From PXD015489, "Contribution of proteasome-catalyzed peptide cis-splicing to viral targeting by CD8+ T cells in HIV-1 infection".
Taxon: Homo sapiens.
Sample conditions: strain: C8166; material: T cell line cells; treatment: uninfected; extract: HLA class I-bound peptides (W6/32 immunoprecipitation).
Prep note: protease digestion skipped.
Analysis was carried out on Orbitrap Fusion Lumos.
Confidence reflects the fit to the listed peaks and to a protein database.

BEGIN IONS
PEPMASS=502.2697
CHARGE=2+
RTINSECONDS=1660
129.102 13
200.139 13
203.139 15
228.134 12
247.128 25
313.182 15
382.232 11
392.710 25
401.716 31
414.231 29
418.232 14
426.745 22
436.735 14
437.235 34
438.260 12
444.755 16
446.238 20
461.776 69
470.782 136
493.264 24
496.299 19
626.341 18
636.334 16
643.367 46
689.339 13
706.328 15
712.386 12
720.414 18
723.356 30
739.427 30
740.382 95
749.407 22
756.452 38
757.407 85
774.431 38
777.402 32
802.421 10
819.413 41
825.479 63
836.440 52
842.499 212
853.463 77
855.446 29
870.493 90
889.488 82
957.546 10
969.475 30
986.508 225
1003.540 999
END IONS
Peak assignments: y2 +LD (247.128); y5 +KFN (636.334); y7 +PR (889.488); b4 (496.299); b5 +F (643.367); b6 +N (757.407); b7 +L (870.493); y6-H2O (774.431); y7-NH3++ (436.735); b5-NH3 (626.341); b5-H2O++ (313.182); b6-NH3 (740.382); b7-NH3 (853.463); b7-H2O++ (426.745); a7 (842.499); parent-H2O++ (493.264); int. PRKFNL (756.452)
Top hit: NPRKFNLD
Est. probability: 99%
Intensity explained: 31% | Bond coverage: 6 of 7 | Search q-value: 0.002 | Neutral mass: 1002.525 Da | Order not shown by the fragments: P2-R3